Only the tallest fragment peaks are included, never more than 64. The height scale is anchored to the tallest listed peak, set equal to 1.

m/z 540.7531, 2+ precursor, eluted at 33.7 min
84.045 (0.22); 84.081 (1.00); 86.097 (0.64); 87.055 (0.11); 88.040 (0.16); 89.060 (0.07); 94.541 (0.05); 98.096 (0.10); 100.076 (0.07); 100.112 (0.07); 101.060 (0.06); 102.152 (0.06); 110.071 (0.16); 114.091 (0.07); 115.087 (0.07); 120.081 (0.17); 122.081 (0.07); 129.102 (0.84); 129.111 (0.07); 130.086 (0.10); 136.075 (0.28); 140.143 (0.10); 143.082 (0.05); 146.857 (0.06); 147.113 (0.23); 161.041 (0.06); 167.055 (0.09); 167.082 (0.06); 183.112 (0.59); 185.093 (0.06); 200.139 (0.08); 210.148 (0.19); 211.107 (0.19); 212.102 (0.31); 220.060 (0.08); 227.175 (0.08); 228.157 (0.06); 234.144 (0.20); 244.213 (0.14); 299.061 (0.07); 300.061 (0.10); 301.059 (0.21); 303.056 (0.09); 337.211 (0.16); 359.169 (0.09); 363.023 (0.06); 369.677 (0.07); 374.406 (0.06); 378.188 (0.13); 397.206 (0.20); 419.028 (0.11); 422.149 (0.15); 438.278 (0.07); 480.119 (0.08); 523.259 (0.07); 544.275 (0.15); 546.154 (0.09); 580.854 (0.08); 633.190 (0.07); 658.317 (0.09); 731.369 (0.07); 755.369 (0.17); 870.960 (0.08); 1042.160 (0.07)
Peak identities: 84.05 -> a(1) | 84.08 -> imm(K-NH3) | 87.06 -> imm(N) | 88.04 -> imm(D) | 120.08 -> imm(F) | 129.10 -> y(1)-H2O | 130.09 -> y(1)-NH3 | 136.08 -> imm(Y) | 147.11 -> y(1) | 183.11 -> a(2) | 211.11 -> b(2) | 234.14 -> y(2) | 359.17 -> int PNF | 369.68 -> y(6)-NH3²⁺ | 378.19 -> y(6)²⁺ | 397.21 -> y(3) | 544.28 -> y(4) | 658.32 -> y(5) | 755.37 -> y(6)
Best match: (pyro)-QVDPNFYSK (0.99)
PTMs: cyclisation to pyroglutamate on the N-terminus; Elemental formula: C50H69N11O16; Monoisotopic mass: 1079.4924 Da; Error: -0.7 ppm; Intensity explained: 51%; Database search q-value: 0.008; Source protein: Regulator of microtubule dynamics protein 1 (RMDN1, Q96DB5); Residues: 253-261; Observed mass: 1079.492 Da; Residues the ladder does not order: Q1-V2

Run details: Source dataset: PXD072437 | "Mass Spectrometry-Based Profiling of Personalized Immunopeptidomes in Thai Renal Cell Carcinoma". Sample species: Homo sapiens. Sample conditions: material: kidney tumour tissue; clinical group: renal cell carcinoma; extract: HLA class I immunopeptides (W6/32 immunoprecipitation); fraction: 11. Measurement was carried out with no protease digestion. The experiment used Q Exactive HF as its mass spectrometer.